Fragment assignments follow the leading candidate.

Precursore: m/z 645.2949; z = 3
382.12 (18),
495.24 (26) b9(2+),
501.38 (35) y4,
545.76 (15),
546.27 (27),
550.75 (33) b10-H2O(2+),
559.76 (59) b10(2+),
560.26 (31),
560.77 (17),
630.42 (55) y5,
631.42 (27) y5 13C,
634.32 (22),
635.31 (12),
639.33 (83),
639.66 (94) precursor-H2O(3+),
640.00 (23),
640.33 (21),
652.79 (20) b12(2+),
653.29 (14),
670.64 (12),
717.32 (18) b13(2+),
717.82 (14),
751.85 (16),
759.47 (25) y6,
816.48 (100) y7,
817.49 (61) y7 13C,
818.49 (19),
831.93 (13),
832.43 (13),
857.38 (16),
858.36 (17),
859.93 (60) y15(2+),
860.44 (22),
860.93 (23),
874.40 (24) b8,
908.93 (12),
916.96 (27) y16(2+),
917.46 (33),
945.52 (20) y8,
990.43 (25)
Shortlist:
1) TNGTRDDNDEGEELQLK (99%)
Mods: none | Chemical formula: C76H124N24O35 | Calculated mass: 1932.8661 Da | Matched intensity: 57% | Cleavages seen: 8 of 16 | Protein match: Nucleoside transporter FUN26 (FUN26, P31381) | Species: Saccharomyces cerevisiae | Observed mass: 1932.863 Da

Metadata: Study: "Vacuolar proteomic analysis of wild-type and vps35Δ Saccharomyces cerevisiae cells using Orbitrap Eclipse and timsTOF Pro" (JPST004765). The sample originates from Saccharomyces cerevisiae. Recorded for this sample: strain: BY4741; material: isolated vacuoles; genotype: vps35 deletion; time: stationary phase. The peptides come from proteins digested with trypsin. The fragment scans are low resolution (about ±0.5 m/z).